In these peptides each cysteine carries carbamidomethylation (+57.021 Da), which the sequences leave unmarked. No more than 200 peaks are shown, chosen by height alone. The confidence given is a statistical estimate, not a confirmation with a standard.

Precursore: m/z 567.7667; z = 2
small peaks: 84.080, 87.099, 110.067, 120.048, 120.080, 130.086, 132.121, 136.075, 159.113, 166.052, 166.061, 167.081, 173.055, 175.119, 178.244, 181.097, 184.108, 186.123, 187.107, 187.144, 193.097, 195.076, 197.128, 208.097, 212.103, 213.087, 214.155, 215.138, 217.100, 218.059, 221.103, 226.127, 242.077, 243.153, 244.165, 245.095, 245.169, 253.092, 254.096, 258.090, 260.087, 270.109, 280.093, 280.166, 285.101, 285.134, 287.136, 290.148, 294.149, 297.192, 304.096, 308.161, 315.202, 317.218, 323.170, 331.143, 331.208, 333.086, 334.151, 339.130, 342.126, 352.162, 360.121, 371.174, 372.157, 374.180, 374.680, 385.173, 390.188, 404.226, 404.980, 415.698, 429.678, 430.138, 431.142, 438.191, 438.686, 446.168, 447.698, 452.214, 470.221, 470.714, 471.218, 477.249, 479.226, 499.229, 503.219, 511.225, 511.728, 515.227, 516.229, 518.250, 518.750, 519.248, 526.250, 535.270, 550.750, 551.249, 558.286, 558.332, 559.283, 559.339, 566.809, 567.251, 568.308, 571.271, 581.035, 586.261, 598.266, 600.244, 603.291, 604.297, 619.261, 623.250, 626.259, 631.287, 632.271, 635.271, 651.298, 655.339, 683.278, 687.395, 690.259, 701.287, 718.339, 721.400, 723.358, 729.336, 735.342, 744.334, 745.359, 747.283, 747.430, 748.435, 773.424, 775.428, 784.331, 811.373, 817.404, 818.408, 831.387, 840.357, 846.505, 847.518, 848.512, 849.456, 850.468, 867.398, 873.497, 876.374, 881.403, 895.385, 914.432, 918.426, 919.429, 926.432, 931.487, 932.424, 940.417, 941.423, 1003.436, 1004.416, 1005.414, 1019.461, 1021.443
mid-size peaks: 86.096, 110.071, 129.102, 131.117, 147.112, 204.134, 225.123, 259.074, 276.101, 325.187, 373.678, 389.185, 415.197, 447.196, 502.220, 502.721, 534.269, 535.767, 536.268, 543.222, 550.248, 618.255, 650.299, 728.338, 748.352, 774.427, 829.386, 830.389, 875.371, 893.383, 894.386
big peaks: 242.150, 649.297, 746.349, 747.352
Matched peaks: 84.080 -> imm(K-NH3) | 86.096 -> imm(L/I) | 87.099 -> imm(L/I) M+1 | 129.102 -> y1-H2O | 130.086 -> y1-NH3 | 147.112 -> y1 | 173.055 -> int N(+0.98)G | 186.123 -> y2-H2O | 187.107 -> y2-NH3 | 204.134 -> y2 | 213.087 -> int PN(+0.98) | 214.155 -> a2 | 217.100 -> int M(+15.99)P-CO | 218.059 -> int GC | 225.123 -> b2-NH3 | 226.127 -> b2-NH3 M+1 | 242.150 -> b2 | 243.153 -> b2 M+1 | 245.095 -> int M(+15.99)P | 270.109 -> int PN(+0.98)G | 276.101 -> int QM(+15.99) | 317.218 -> y3 | 325.187 -> b3-CH4SO | 331.143 -> int GCI | 333.086 -> int N(+0.98)GC | 360.121 -> int M(+15.99)PN(+0.98) | 371.174 -> b3-H2O | 372.157 -> b3-NH3 | 373.678 -> y7 2+ | 374.180 -> y7 2+ M+1 | 374.680 -> y7 2+ M+2 | 389.185 -> b3 | 390.188 -> b3 M+1 | 415.197 -> y8-CH4SO 2+ | 415.698 -> y8-CH4SO 2+ M+1 | 430.138 -> int PN(+0.98)GC | 431.142 -> int PN(+0.98)GC M+1 | 438.686 -> y8-NH3 2+ | 446.168 -> int N(+0.98)GCI | 447.196 -> y8 2+ | 447.698 -> y8 2+ M+1 | 477.249 -> y4 | 479.226 -> y9-CH4SO 2+ | 511.225 -> y9 2+ | 511.728 -> y9 2+ M+1 | 534.269 -> y5 | 535.270 -> y5 M+1 | 535.767 -> prec-CH4SO 2+ | 536.268 -> prec-CH4SO 2+ M+1 | 543.222 -> int PN(+0.98)GCI | 600.244 -> int PN(+0.98)GCIG | 632.271 -> y6-NH3 | 649.297 -> y6 | 650.299 -> y6 M+1 | 651.298 -> y6 M+2 | 746.349 -> y7 | 747.352 -> y7 M+1 | 748.352 -> y7 M+2 | 829.386 -> y8-CH4SO | 830.389 -> y8-CH4SO M+1 | 831.387 -> y8-CH4SO M+2 | 867.398 -> b8-CH4SO | 893.383 -> y8 | 894.386 -> y8 M+1 | 895.385 -> y8 M+2 | 1004.416 -> y9-NH3 | 1005.414 -> y9-NH3 M+1 | 1021.443 -> y9
ID: IQM(+15.99)PN(+0.98)GCIGK
Probability correct: 99%
Mods: oxidation on M3 and deamidation on N5
Molecular formula: C46H79N13O16S2
Calculated mass: 1133.5209 Da
Matched intensity: 65%
Order taken from the database: none

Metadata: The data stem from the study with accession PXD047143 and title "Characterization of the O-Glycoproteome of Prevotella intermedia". In terms of species, the sample is from Prevotella intermedia ATCC 25611 = DSM 20706. Experimental condition: strain: ATCC 25611. For digestion, trypsin was used. Instrument of acquisition: Orbitrap Fusion Lumos.